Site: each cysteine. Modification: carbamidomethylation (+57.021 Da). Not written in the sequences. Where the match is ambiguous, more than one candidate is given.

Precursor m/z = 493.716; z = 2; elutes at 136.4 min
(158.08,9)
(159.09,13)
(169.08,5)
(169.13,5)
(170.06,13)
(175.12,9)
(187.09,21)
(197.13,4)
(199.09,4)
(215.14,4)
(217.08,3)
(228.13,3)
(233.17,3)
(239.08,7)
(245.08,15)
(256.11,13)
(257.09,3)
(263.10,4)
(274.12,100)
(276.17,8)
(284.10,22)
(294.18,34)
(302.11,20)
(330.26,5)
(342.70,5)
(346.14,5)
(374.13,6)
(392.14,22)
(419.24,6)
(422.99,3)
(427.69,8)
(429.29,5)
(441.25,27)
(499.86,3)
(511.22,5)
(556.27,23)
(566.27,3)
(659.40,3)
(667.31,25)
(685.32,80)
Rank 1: DWEDFFK, 98%
Modifications: none
Calculated monoisotopic mass: 985.4181 Da
Share of listed intensity explained: 74%
Cleavages seen: 4 of 6
Source protein: Reverse gyrase 1 (rgy1, O67037)
Position in protein: 62-68
Protein's organism: Aquifex aeolicus
Neutral mass: 985.417 Da
Order taken from the database: D1-W2, F6-K7
Matched peaks: 159.09 = immonium W, 217.08 = internal ED-CO, 245.08 = internal ED, 263.10 = internal DF, 274.12 = a2, 276.17 = y2-H2O, 284.10 = b2-H2O, 294.18 = y2, 302.11 = b2, 374.13 = internal EDF-H2O, 392.14 = internal EDF, 427.69 = y6-NH3 2+, 441.25 = y3, 556.27 = y4, 667.31 = y5-H2O, 685.32 = y5

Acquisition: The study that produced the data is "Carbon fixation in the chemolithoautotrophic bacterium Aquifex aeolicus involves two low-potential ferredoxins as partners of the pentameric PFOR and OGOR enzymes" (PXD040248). The biological material was derived from Aquifex aeolicus. Conditions of this sample: strain: VF5; material: cells; medium: SME mineral medium with thiosulfate under H2/CO2; time: late exponential phase; extract: total protein extract (5% SDS), S-Trap digestion. The peptides result from digestion with trypsin. Fragmentation was carried out by HCD, with Q Exactive as the instrument.